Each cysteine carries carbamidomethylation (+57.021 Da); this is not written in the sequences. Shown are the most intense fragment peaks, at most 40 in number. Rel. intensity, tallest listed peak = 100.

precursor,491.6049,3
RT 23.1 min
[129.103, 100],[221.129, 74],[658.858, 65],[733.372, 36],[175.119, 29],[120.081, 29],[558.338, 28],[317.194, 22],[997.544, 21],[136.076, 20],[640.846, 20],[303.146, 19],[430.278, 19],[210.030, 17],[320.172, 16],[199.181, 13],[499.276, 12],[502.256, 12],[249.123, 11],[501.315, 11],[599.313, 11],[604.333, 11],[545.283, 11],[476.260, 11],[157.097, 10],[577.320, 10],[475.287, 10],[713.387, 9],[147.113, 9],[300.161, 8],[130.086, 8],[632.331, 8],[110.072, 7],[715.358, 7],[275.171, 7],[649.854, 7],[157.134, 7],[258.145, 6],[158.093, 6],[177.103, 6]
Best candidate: GVYRPPGSTGALAAR (0.99)
Elemental formula: C64H105N21O19
Precursor mass error: +2.2 ppm
Intensity explained: 53%
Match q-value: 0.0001
Organism: Toxoplasma gondii
Residues the ladder does not order: G1-V2, Y3-R4, P5-T9
Peak identities: 175.119 (y1), 317.194 (y3), 430.278 (y4), 501.315 (y5), 558.338 (y6), 997.544 (y11), 499.276 (y11²⁺), 658.858 (y13²⁺), 157.097 (b2), 476.260 (b4), 649.854 (b14²⁺), 158.093 (y1-NH3), 640.846 (b14-H2O²⁺), 129.103 (a2), 320.172 (int. YR), 136.076 (Imm-Y)

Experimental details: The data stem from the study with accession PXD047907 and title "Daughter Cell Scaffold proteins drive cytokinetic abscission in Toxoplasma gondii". Species: Toxoplasma gondii GT1. The sample: material: tachyzoites. The proteins had been digested by trypsin. What were the spectra measured on? Q Exactive.